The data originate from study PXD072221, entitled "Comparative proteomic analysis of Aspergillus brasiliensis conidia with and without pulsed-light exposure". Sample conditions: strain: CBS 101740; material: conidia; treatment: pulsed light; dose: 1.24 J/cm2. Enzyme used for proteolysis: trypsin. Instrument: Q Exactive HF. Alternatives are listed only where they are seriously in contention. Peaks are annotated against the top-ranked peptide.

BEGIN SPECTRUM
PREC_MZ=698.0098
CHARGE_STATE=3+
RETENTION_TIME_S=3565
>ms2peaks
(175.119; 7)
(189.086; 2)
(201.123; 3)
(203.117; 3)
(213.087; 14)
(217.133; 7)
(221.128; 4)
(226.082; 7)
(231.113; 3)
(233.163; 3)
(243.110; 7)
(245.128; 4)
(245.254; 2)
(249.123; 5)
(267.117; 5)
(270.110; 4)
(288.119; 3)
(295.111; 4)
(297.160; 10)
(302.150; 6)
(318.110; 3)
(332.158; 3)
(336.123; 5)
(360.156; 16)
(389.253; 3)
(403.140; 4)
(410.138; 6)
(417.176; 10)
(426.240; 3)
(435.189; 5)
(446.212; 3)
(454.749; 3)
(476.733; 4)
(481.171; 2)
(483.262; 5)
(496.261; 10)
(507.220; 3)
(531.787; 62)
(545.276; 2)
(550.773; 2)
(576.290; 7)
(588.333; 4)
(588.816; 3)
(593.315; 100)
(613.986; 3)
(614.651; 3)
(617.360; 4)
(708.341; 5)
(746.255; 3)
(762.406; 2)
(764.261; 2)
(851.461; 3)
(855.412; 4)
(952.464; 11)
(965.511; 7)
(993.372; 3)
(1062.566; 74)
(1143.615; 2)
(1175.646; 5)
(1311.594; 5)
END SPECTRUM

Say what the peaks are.
175.119 [y1 +R] | 389.253 [y3 +TL] | 617.360 [y5 +VE] | 851.461 [y7 +PH] | 426.240 [y7^2] | 454.749 [y8^2 +G] | 965.511 [y9 +G] | 483.262 [y9^2] | 1062.566 [y10 +P] | 531.787 [y10^2] | 1175.646 [y11 +I] | 588.333 [y11^2] | 952.464 [y17^2] | 189.086 [b2 +ST] | 336.123 [b3 +M[+15.9949]] | 318.110 [b3-H2O] | 270.110 [internal-DAT-H2O] | 288.119 [internal-DAT] | 410.138 [internal-M[+15.9949]FD] | 435.189 [internal-FDAT] | 446.212 [internal-PGGPH] | 481.171 [internal-M[+15.9949]FDA]

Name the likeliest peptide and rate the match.
STM[+15.9949]FDATFIPGGPHVETLR
Est. probability: 0.99
Other candidates: none
Likely also present: NQC[+57.0215]GSSFPDFPFDPPSHR (3+), giving 243.110 [b2] | 403.140 [b3] | 496.261 [y4] | 593.315 [y5] | 708.341 [y6] | 855.412 [y7] | 993.372 [b9]